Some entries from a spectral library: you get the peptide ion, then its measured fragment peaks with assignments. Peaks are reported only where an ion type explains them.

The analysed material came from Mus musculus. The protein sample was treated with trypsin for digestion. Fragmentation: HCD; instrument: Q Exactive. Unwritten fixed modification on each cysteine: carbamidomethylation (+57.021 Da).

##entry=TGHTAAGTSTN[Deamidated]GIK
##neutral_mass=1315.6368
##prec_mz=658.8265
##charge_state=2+
|m/z|rel_int|ion|
|:---|:---|:---|
|110.072|66|imm H|
|129.103|23|y1-H2O|
|130.087|8|y1-NH3|
|147.113|48|y1|
|239.116|21|HT internal|
|260.198|11|y2|
|278.126|10|b3-H2O|
|296.137|60|b3|
|317.220|40|y3|
|379.176|7|b4-H2O|
|397.183|27|b4|
|432.249|27|y4|
|450.213|11|b5-H2O|
|468.221|13|b5|
|539.260|9|b6|
|570.786|81|y12-H2O^2|
|579.792|50|y12^2|
|649.821|100|prec-H2O^2|
|778.397|31|y8|
|849.430|41|y9|
|885.404|8|b10|
|920.475|69|y10|
|1021.508|53|y11|
Estimated probability: 0.99

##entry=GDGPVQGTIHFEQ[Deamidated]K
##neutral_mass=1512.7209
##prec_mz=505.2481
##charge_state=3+
|m/z|rel_int|ion|
|:---|:---|:---|
|110.072|38|imm H|
|120.081|22|imm F|
|127.087|60|GP-CO internal|
|129.103|65|y1-H2O|
|130.087|32|y1-NH3|
|145.061|22|a2|
|147.113|52|y1|
|155.082|53|GP internal|
|159.077|48|GT internal|
|169.134|41|PV-CO internal|
|173.056|45|b2|
|197.129|15|PV internal|
|228.135|16|VQ internal|
|254.150|18|GPV internal|
|258.145|28|y2-H2O|
|276.156|31|y2|
|309.120|14|b4-H2O|
|345.167|21|y5^2|
|408.188|12|b5-H2O|
|428.892|60|y11^3|
|447.898|18|y12^3|
|471.738|13|y8-H2O^2|
|480.745|56|y8^2|
|499.244|18|prec-H2O^3|
|535.768|62|y9-H2O^2|
|536.263|100|y9-NH3^2|
|544.774|36|y9^2|
|552.270|32|y4|
|594.309|44|y10^2|
|642.836|17|y11^2|
|671.344|19|y12^2|
|689.328|40|y5|
|802.410|11|y6|
|960.481|50|y8|
|1071.512|18|y9-NH3|
|1088.533|12|y9|
Estimated probability: 0.99